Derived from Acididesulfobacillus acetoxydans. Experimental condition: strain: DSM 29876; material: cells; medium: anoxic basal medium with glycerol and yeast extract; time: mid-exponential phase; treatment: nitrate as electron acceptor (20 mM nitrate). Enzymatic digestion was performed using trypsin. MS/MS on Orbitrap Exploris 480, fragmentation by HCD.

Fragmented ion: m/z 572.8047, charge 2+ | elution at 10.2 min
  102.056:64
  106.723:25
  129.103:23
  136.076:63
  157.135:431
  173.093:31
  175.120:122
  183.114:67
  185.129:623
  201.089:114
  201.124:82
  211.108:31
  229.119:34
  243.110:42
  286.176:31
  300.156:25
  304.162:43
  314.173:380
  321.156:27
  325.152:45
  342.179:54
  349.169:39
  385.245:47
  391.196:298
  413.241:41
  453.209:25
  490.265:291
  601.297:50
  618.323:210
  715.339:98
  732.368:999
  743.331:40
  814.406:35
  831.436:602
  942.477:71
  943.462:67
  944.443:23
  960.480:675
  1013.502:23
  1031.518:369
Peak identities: 102.056 immonium E, 157.135 a2, 173.093 int(AE-CO), 175.120 y1, 185.129 b2, 201.089 int(AE), 201.124 int(EV-CO), 211.108 int(EV-H2O), 229.119 int(EV), 243.110 int(NQ), 286.176 a3, 300.156 int(AEV), 304.162 y2, 314.173 b3, 342.179 int(VNQ), 385.245 a4, 391.196 y3, 413.241 b4, 490.265 y4, 601.297 y5-NH3, 618.323 y5, 715.339 y6-NH3, 732.368 y6, 814.406 y7-NH3, 831.436 y7, 942.477 y8-H2O, 943.462 y8-NH3, 960.480 y8, 1013.502 y9-H2O, 1031.518 y9
Potential peptides: {"LAEVNQVSER": "99%"}
Chemical formula: C47H81N15O18; Theoretical neutral mass: 1143.5884 Da; Mass error: +5.6 ppm; Intensity explained: 94%; Bond coverage: 9 of 9; Measured neutral mass: 1143.595 Da; Residues whose order the peaks leave open: none